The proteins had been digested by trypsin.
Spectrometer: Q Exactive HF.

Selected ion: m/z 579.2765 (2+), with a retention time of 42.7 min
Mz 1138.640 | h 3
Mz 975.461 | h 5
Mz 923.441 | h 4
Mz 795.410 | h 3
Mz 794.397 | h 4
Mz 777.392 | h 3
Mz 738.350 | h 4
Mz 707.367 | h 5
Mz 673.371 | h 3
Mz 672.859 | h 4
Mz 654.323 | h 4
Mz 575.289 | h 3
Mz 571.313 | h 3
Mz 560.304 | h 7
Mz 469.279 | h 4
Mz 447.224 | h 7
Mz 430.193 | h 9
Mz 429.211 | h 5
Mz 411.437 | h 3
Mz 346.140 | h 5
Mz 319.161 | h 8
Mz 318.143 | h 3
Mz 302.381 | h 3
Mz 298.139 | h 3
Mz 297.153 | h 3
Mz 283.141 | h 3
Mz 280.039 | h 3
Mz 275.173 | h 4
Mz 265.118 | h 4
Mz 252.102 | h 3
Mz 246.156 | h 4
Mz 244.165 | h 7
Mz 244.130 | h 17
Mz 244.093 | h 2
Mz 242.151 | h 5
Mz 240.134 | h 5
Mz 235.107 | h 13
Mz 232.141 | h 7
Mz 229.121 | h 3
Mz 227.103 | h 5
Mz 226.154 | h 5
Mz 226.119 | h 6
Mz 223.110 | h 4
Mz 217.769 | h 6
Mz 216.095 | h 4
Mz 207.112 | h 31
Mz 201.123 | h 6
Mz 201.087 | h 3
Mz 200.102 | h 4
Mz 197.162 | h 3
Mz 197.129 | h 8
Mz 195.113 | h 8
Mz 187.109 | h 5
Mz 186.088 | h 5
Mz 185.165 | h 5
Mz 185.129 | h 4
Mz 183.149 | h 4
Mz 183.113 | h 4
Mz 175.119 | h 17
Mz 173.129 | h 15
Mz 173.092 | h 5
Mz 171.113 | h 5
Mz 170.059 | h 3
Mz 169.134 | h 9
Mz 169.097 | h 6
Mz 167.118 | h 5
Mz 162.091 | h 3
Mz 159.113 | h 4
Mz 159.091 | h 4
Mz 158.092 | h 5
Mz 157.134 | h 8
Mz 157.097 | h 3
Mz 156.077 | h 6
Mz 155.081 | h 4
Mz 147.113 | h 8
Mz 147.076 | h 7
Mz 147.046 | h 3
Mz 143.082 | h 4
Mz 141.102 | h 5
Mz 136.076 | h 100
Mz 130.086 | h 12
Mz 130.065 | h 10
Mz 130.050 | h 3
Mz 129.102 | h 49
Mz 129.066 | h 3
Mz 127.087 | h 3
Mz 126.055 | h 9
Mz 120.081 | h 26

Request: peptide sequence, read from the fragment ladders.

A neutral mass of 1156.538 Da follows from the precursor at m/z 579.2765 with charge 2+.

y ions read from the C-terminal end; the starting point is water plus a proton (19.018):
y1 147.113: +128.095 = K
y3 319.161: +172.048 = possibly D + G
y4 447.224: +128.063 = Q
y5 560.304: +113.080 = L/I
y6 707.367: +147.063 = F
y7 794.397: +87.030 = S
y8 923.441: +129.044 = E
Beyond the last y ion, up to the whole peptide (MH+): 234.10 = possibly A + Y, or F + S, or H + P

Sequence with mass gaps: <gap 234.10>ESFLQ<gap 172.048>K. I and L are not distinguished.

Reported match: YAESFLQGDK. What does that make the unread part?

234.10: YA, 234.100 by calculation
172.048: GD, 172.048 by calculation
Calculated mass 1156.540 Da; observed 1156.538 Da.

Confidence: confident, 99%
Labelled peaks: imm F = 120.08, y1-18 = 129.10, y1-17 = 130.09, imm Y = 136.08, y1 = 147.11, int QG-28 = 158.09, int AE-28 = 173.09, int QG = 186.09, int AE = 201.09, a2 = 207.11, b2 = 235.11, int LQ = 242.15, y2-18 = 244.13, y3 = 319.16, b3-18 = 346.14, y4-18 = 429.21, y4-17 = 430.19, y4 = 447.22, y5 = 560.30, y6 = 707.37, y7-17 = 777.39, y7 = 794.40, y8 = 923.44